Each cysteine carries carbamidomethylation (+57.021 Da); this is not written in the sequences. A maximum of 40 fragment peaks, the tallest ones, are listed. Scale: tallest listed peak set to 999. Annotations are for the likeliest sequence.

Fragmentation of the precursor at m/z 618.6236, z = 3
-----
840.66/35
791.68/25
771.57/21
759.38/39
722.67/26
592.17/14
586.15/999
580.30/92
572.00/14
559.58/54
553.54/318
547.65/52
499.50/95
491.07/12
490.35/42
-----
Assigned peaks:
mz,ion
490.35,y8-H2O^2+
499.50,y8^2+
586.15,precursor-H3PO4^3+
759.38,b6-H3PO4
771.57,y12^2+
791.68,b13-H3PO4^2+
Proposed peptide: RRPS(ph)LS(ph)PPPPYRDR
Match confidence: very likely, 85%
Lower-ranked matches: n/a
Elemental formula: C74H122N26O26P2
Calculated monoisotopic mass: 1852.8499 Da
Intensity explained: 66%
Measured neutral mass: 1852.849 Da

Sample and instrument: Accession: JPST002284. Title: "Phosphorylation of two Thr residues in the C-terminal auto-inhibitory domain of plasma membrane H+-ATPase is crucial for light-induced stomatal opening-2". The origin of the sample is Arabidopsis thaliana. Recorded for this sample: material: guard cell protoplasts; extract: phosphopeptide enrichment (HAMMOC titania). The peptides come from proteins digested with trypsin. These spectra were measured on LTQ Orbitrap. Fragment tolerance: 0.5 m/z.